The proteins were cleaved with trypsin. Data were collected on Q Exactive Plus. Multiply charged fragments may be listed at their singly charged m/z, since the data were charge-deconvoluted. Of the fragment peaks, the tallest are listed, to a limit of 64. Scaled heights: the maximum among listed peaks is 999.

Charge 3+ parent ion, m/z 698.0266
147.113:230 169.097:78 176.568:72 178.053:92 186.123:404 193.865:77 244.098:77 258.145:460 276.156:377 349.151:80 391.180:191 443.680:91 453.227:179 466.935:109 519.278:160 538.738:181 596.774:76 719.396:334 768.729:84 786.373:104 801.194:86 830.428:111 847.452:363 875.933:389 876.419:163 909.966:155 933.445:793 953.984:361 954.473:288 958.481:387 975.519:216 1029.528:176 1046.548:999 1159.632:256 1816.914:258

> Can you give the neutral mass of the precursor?
The calculation (m/z − 1.00728) × 3 returns 2091.058 Da.

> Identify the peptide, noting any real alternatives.
GKGVNESNFLAQQSLKDEK (confidence 99%)

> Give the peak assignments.
147.113 = y(1), 169.097 = b(2)-NH3, 186.123 = b(2), 258.145 = y(2)-H2O, 276.156 = y(2), 349.151 = internal SNF, 391.180 = y(3), 519.278 = y(4), 719.396 = y(6), 786.373 = b(8), 830.428 = y(7)-NH3, 847.452 = y(7), 875.933 = y(15)++, 933.445 = b(9), 953.984 = y(17)++, 958.481 = y(8)-NH3, 975.519 = y(8), 1029.528 = y(9)-NH3, 1046.548 = y(9), 1159.632 = y(10), 1816.914 = b(17)

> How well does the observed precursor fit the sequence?
Calculated m/z 698.0272 implies an error of -0.8 ppm.